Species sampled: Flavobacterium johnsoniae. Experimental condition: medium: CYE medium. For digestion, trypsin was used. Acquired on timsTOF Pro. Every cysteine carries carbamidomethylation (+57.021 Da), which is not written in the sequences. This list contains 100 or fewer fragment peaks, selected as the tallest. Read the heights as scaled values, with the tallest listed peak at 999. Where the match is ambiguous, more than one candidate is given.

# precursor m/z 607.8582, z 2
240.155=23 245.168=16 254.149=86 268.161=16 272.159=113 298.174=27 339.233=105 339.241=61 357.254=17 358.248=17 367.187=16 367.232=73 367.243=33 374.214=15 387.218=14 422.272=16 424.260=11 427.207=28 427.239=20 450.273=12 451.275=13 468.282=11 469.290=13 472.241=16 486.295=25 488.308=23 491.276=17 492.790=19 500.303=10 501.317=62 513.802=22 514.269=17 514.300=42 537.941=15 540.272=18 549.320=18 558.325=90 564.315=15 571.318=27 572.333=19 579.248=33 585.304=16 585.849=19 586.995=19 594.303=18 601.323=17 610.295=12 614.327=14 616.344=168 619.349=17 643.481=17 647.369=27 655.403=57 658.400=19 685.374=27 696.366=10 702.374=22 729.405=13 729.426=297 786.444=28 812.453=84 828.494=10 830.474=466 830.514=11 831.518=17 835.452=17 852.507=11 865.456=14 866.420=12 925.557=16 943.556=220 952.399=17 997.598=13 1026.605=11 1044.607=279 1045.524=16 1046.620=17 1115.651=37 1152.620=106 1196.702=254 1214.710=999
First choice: VATITIDRPTK
Chance of being right: 0.99
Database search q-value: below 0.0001
From protein: Enoyl-CoA hydratase/isomerase (Fjoh_0936, A5FLF7)
Location: 14-24
Taxon: Flavobacterium johnsoniae
Measured neutral mass: 1213.702 Da
Order not fixed by the main ion series: R8-K11
Fragment annotation: 254.149 = b3-H2O, 272.159 = b3, 367.232 = b4-H2O, 427.239 = b8-NH3^2, 468.282 = b5-H2O, 486.295 = b5, 501.317 = y4, 513.802 = y9-H2O^2, 514.300 = y9-NH3^2, 549.320 = y10-H2O^2, 558.325 = y10^2, 616.344 = y5, 729.426 = y6, 812.453 = y7-H2O, 830.474 = y7, 852.507 = b8-H2O, 925.557 = y8-H2O, 943.556 = y8, 1026.605 = y9-H2O, 1044.607 = y9, 1115.651 = y10, 1214.710 = p